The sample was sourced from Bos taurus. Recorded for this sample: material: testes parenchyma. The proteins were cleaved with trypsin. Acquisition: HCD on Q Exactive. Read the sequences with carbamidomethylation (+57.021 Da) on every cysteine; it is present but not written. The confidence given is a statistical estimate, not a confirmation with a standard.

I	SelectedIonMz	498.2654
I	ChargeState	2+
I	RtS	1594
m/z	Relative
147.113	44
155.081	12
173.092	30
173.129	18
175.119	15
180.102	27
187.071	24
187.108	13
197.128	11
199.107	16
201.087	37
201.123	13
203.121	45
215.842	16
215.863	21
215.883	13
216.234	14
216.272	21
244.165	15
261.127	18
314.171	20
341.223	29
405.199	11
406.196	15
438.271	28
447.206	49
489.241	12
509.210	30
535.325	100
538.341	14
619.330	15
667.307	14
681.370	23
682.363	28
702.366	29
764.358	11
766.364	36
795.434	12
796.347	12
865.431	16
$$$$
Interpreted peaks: {"y1": 147.113, "y2": 244.165, "y3": 341.223, "y4": 438.271, "y5": 535.325, "y6": 682.363, "b2": 201.087, "b3": 314.171, "a2": 173.092}
Best candidate: AEIM(ox)PPPPK - 99%
PTMs: oxidation on M4; Calculated mass: 994.5158 Da; Explained intensity: 36%; Bond coverage: 7 of 8; From protein: Lipoamide acyltransferase component of branched-chain alpha-keto acid dehydrogenase complex, mitochondrial (DBT, P11181); Species: Bos taurus; Residues the ladder does not order: A1-E2